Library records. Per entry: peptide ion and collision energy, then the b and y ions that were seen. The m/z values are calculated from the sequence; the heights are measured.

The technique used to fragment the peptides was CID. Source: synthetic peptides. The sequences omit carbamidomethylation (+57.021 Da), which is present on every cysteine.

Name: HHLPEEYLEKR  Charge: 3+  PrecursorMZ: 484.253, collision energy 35
138.066 (rel. 1) <b2(2+)>
152.111 (rel. 14) <y2(2+)>
175.119 (rel. 100) <y1>
216.632 (rel. 9) <y3(2+)>
243.135 (rel. 34) <b4(2+)>
273.174 (rel. 91) <y4(2+)>
275.125 (rel. 331) <b2>
303.214 (rel. 334) <y2>
307.656 (rel. 89) <b5(2+)>
354.706 (rel. 537) <y5(2+)>
372.177 (rel. 138) <b6(2+)>
388.209 (rel. 184) <b3>
419.227 (rel. 197) <y6(2+)>
432.257 (rel. 425) <y3>
453.709 (rel. 260) <b7(2+)>
510.251 (rel. 86) <b8(2+)>
532.275 (rel. 491) <y8(2+)>
545.341 (rel. 336) <y4>
574.772 (rel. 191) <b9(2+)>
588.817 (rel. 999) <y9(2+)>
614.305 (rel. 167) <b5>
638.820 (rel. 15) <b10(2+)>
657.346 (rel. 661) <y10(2+)>
708.404 (rel. 210) <y5>
743.347 (rel. 334) <b6>
837.446 (rel. 77) <y6>
906.410 (rel. 114) <b7>
966.489 (rel. 18) <y7>
1019.495 (rel. 14) <b8>
1063.542 (rel. 131) <y8>
1148.537 (rel. 21) <b9>
1176.626 (rel. 2) <y9>

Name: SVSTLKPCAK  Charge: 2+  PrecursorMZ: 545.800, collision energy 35
187.108 (rel. 127) <b2>
218.150 (rel. 19) <y2>
274.140 (rel. 24) <b3>
302.168 (rel. 4) <y5(2+)>
357.213 (rel. 105) <b7(2+)>
358.710 (rel. 38) <y6(2+)>
375.187 (rel. 15) <b4>
378.181 (rel. 23) <y3>
409.234 (rel. 69) <y7(2+)>
437.229 (rel. 13) <b8(2+)>
452.750 (rel. 999) <y8(2+)>
472.747 (rel. 7) <b9(2+)>
475.233 (rel. 363) <y4>
488.271 (rel. 54) <b5>
502.284 (rel. 77) <y9(2+)>
603.328 (rel. 261) <y5>
616.366 (rel. 9) <b6>
716.412 (rel. 127) <y6>
817.460 (rel. 103) <y7>
873.450 (rel. 16) <b8>
904.492 (rel. 444) <y8>
944.487 (rel. 57) <b9>
1003.560 (rel. 1) <y9>

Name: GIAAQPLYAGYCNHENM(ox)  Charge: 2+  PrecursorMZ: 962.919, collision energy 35
280.096 (rel. 4) <y2>
313.187 (rel. 41) <b4>
409.139 (rel. 3) <y3>
441.246 (rel. 89) <b5>
520.682 (rel. 3) <y8(2+)>
538.298 (rel. 11) <b6>
546.198 (rel. 20) <y4>
556.200 (rel. 23) <y9(2+)>
637.732 (rel. 11) <y10(2+)>
651.382 (rel. 64) <b7>
660.241 (rel. 35) <y5>
694.274 (rel. 5) <y11(2+)>
742.800 (rel. 248) <y12(2+)>
758.854 (rel. 8) <b14(2+)>
806.830 (rel. 110) <y13(2+)>
814.446 (rel. 175) <b8>
820.271 (rel. 121) <y6>
823.375 (rel. 4) <b15(2+)>
842.348 (rel. 82) <y14(2+)>
877.867 (rel. 123) <y15(2+)>
885.483 (rel. 180) <b9>
934.409 (rel. 5) <y16(2+)>
942.504 (rel. 39) <b10>
983.335 (rel. 77) <y7>
1040.356 (rel. 458) <y8>
1105.568 (rel. 58) <b11>
1111.393 (rel. 446) <y9>
1265.598 (rel. 17) <b12>
1274.457 (rel. 254) <y10>
1379.641 (rel. 11) <b13>
1387.541 (rel. 38) <y11>
1484.593 (rel. 999) <y12>
1516.700 (rel. 11) <b14>
1612.652 (rel. 25) <y13>
1645.743 (rel. 20) <b15>
1683.689 (rel. 7) <y14>
1754.726 (rel. 1) <y15>
1759.786 (rel. 2) <b16>

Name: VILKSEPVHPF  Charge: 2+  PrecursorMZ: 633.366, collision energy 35
213.160 (rel. 77) <b2>
263.139 (rel. 516) <y2>
271.189 (rel. 1) <b5(2+)>
326.244 (rel. 57) <b3>
335.710 (rel. 3) <b6(2+)>
363.184 (rel. 1) <y6(2+)>
384.237 (rel. 2) <b7(2+)>
400.198 (rel. 58) <y3>
433.771 (rel. 1) <b8(2+)>
454.339 (rel. 39) <b4>
470.748 (rel. 138) <y8(2+)>
499.266 (rel. 6) <y4>
502.300 (rel. 314) <b9(2+)>
527.290 (rel. 404) <y9(2+)>
541.371 (rel. 79) <b5>
583.832 (rel. 67) <y10(2+)>
596.319 (rel. 272) <y5>
670.413 (rel. 141) <b6>
725.362 (rel. 69) <y6>
767.466 (rel. 8) <b7>
812.394 (rel. 625) <y7>
866.535 (rel. 238) <b8>
940.489 (rel. 178) <y8>
1003.594 (rel. 999) <b9>
1053.573 (rel. 155) <y9>
1100.646 (rel. 2) <b10>
1166.657 (rel. 1) <y10>

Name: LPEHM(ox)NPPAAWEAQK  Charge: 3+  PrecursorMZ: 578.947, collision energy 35
211.144 (rel. 8) <b2>
238.129 (rel. 5) <y4(2+)>
239.126 (rel. 6) <b4(2+)>
275.171 (rel. 8) <y2>
331.169 (rel. 49) <y5(2+)>
340.187 (rel. 8) <b3>
346.208 (rel. 41) <y3>
366.687 (rel. 12) <y6(2+)>
369.666 (rel. 128) <b6(2+)>
402.206 (rel. 2) <y7(2+)>
418.192 (rel. 196) <b7(2+)>
450.732 (rel. 56) <y8(2+)>
466.718 (rel. 91) <b8(2+)>
475.251 (rel. 124) <y4>
499.259 (rel. 999) <y9(2+)>
502.237 (rel. 266) <b9(2+)>
537.755 (rel. 180) <b10(2+)>
556.280 (rel. 38) <y10(2+)>
624.281 (rel. 19) <b5>
630.795 (rel. 93) <b11(2+)>
661.330 (rel. 237) <y5>
695.316 (rel. 51) <b12(2+)>
698.327 (rel. 17) <y12(2+)>
730.835 (rel. 26) <b13(2+)>
732.367 (rel. 290) <y6>
738.324 (rel. 513) <b6>
762.849 (rel. 79) <y13(2+)>
794.864 (rel. 66) <b14(2+)>
803.405 (rel. 211) <y7>
811.375 (rel. 174) <y14(2+)>
835.377 (rel. 15) <b7>
900.457 (rel. 368) <y8>
932.429 (rel. 2) <b8>
997.510 (rel. 58) <y9>
1003.467 (rel. 17) <b9>
1074.504 (rel. 17) <b10>
1111.553 (rel. 2) <y10>
1258.589 (rel. 1) <y11>

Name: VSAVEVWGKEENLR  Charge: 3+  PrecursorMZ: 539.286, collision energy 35
175.119 (rel. 2) <y1>
187.108 (rel. 75) <b2>
201.627 (rel. 1) <y3(2+)>
258.145 (rel. 24) <b3>
266.148 (rel. 1) <y4(2+)>
288.203 (rel. 2) <y2>
330.669 (rel. 6) <y5(2+)>
357.213 (rel. 29) <b4>
394.717 (rel. 11) <y6(2+)>
402.246 (rel. 11) <y3>
423.227 (rel. 51) <y7(2+)>
478.764 (rel. 4) <b9(2+)>
486.256 (rel. 18) <b5>
531.289 (rel. 14) <y4>
543.285 (rel. 1) <b10(2+)>
565.801 (rel. 62) <y9(2+)>
585.324 (rel. 19) <b6>
607.806 (rel. 7) <b11(2+)>
630.323 (rel. 210) <y10(2+)>
660.331 (rel. 27) <y5>
664.828 (rel. 1) <b12(2+)>
679.857 (rel. 216) <y11(2+)>
715.375 (rel. 999) <y12(2+)>
721.370 (rel. 4) <b13(2+)>
758.891 (rel. 515) <y13(2+)>
771.404 (rel. 12) <b7>
788.426 (rel. 1) <y6>
828.425 (rel. 4) <b8>
845.448 (rel. 6) <y7>
956.520 (rel. 2) <b9>
1031.527 (rel. 3) <y8>
1085.563 (rel. 1) <b10>
1130.595 (rel. 1) <y9>
1214.605 (rel. 1) <b11>
1259.638 (rel. 1) <y10>

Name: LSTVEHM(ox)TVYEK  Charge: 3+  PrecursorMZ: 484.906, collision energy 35
138.581 (rel. 2) <y2(2+)>
147.113 (rel. 10) <y1>
201.123 (rel. 115) <b2>
276.155 (rel. 5) <y2>
302.171 (rel. 3) <b3>
320.171 (rel. 1) <y5(2+)>
334.174 (rel. 6) <b6(2+)>
401.239 (rel. 11) <b4>
439.219 (rel. 50) <y3>
458.216 (rel. 11) <b8(2+)>
462.218 (rel. 35) <y7(2+)>
526.740 (rel. 88) <y8(2+)>
530.282 (rel. 2) <b5>
538.287 (rel. 12) <y4>
576.274 (rel. 213) <y9(2+)>
589.282 (rel. 2) <b10(2+)>
626.798 (rel. 999) <y10(2+)>
639.335 (rel. 11) <y5>
653.803 (rel. 36) <b11(2+)>
667.341 (rel. 4) <b6>
670.314 (rel. 486) <y11(2+)>
786.370 (rel. 17) <y6>
814.376 (rel. 1) <b7>
1014.492 (rel. 1) <b9>
1052.472 (rel. 3) <y8>